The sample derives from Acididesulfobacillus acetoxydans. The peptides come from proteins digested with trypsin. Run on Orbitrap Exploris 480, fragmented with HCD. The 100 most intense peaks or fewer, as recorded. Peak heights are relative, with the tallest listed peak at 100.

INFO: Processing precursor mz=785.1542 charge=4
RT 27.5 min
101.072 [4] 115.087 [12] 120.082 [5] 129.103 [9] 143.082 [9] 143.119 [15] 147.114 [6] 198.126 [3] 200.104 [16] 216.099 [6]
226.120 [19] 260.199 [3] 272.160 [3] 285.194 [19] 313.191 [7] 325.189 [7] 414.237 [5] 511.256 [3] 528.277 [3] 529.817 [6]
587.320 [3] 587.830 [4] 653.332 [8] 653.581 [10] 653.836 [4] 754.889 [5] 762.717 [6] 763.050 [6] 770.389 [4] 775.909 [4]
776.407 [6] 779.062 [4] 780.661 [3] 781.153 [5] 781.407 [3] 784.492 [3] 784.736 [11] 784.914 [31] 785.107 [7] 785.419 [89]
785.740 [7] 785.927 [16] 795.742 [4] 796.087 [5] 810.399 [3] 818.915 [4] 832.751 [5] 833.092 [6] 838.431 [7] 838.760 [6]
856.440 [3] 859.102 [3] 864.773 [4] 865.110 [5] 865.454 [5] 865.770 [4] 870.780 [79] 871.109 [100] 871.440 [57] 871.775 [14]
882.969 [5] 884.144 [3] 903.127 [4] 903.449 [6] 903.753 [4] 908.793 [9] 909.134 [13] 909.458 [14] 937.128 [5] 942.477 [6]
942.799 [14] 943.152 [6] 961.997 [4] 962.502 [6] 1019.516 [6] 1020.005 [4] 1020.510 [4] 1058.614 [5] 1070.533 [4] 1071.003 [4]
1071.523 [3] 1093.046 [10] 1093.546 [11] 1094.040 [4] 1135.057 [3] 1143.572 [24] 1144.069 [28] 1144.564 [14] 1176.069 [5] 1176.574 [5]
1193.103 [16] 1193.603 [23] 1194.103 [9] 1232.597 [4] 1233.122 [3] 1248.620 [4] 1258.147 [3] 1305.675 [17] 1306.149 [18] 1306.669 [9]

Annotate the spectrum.
101.072 = Q immonium | 115.087 = a2 | 120.082 = F immonium | 129.103 = y1-H2O | 143.082 = b2 | 147.114 = y1 | 198.126 = int PQ-CO | 200.104 = b3 | 216.099 = int TN | 226.120 = int PQ | 260.199 = y2 | 272.160 = int GIT | 285.194 = a4 | 313.191 = b4 | 325.189 = int PQV | 414.237 = b5 | 511.256 = b6-NH3 | 528.277 = b6 | 529.817 = y9++ | 587.320 = y10++ | 754.889 = y13++ | 762.717 = y20+++ | 763.050 = y20+++ M+1 | 780.661 = precursor-H2O++++ | 795.742 = y21+++ | 810.399 = y14-NH3++ | 818.915 = y14++ | 838.431 = y22+++ | 838.760 = y22+++ M+1 | 870.780 = y23+++ | 871.109 = y23+++ M+1 | 871.440 = y23+++ M+2 | 871.775 = y23+++ M+3 | 882.969 = y15++ | 908.793 = y24+++ | 909.134 = y24+++ M+1 | 942.477 = y25+++ | 961.997 = y17++ | 962.502 = y17++ M+1 | 1019.516 = y18++ | 1058.614 = y9 | 1093.046 = y19++ | 1093.546 = y19++ M+1 | 1094.040 = y19++ M+2 | 1135.057 = y20-NH3++ | 1143.572 = y20++ | 1144.069 = y20++ M+1 | 1144.564 = y20++ M+2 | 1193.103 = y21++ | 1193.603 = y21++ M+1 | 1194.103 = y21++ M+2 | 1248.620 = y22-NH3++ | 1305.675 = y23++

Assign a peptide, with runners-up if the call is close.
AAGITNPQVTFDSAKQYGDDGQVRNLMIK
Certainty: high
Next best: none close

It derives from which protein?
Bacterial capsule synthesis protein PGA_cap YfkN (DEACI_0585, A0A8S0WNU7), residues 1022 to 1050.

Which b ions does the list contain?
b2, b3, b4, b5 and b6.

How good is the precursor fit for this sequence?
Compared with the calculated m/z (785.1476), the error amounts to +8.5 ppm.